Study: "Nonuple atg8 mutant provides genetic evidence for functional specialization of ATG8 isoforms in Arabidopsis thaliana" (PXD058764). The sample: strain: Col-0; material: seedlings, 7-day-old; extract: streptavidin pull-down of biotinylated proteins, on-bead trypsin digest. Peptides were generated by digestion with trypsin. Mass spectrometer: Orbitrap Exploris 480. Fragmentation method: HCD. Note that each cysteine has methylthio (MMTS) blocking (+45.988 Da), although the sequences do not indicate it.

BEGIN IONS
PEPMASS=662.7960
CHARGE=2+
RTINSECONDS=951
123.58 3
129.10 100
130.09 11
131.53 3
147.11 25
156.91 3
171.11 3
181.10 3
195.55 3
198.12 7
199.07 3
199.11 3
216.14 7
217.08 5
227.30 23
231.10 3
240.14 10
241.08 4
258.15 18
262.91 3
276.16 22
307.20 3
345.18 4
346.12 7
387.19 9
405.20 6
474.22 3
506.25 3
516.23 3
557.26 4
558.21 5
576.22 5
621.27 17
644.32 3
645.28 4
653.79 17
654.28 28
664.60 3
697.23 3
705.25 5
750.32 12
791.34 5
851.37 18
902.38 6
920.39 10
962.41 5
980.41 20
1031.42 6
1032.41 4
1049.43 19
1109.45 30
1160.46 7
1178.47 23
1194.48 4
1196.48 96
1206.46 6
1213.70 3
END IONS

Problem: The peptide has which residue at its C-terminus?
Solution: Lysine, written K.

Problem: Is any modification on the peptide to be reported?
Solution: None.

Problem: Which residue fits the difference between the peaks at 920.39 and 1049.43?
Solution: Difference 129.04, in line with glutamate (E) (residue mass 129.04).

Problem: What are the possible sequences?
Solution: KSEETESEEEK (prob. 90%)

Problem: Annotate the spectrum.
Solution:
129.10 y1-18
130.09 y1-17
147.11 y1
198.12 b2-18
199.07 int(SE-18)
199.11 b2-17
216.14 b2
217.08 int(SE)
231.10 int(ET)
258.15 y2-18
276.16 y2
345.18 b3
346.12 int(SEE)
387.19 y3-18
405.20 y3
474.22 b4
516.23 y4-18
557.26 b5-18
621.27 y5
653.79 precursor-18^2+
654.28 precursor-17^2+
750.32 y6
791.34 b7
851.37 y7
902.38 b8-18
920.39 b8
962.41 y8-18
980.41 y8
1031.42 b9-18
1032.41 b9-17
1049.43 b9
1109.45 y9
1160.46 b10-18
1178.47 b10
1196.48 y10

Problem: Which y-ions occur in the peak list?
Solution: y1, y2, y3, y5, y6, y7, y8, y9 and y10.

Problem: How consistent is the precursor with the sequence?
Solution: Referenced to the computed m/z of 662.7912, the error is +7.3 ppm.

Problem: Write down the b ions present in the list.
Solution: b2, b3, b4, b7, b8, b9 and b10.

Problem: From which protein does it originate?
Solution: Protein transport protein SEC31 homolog B (SEC31B, Q8L611), residues 430 to 440; number of other genes with the same peptide: 4.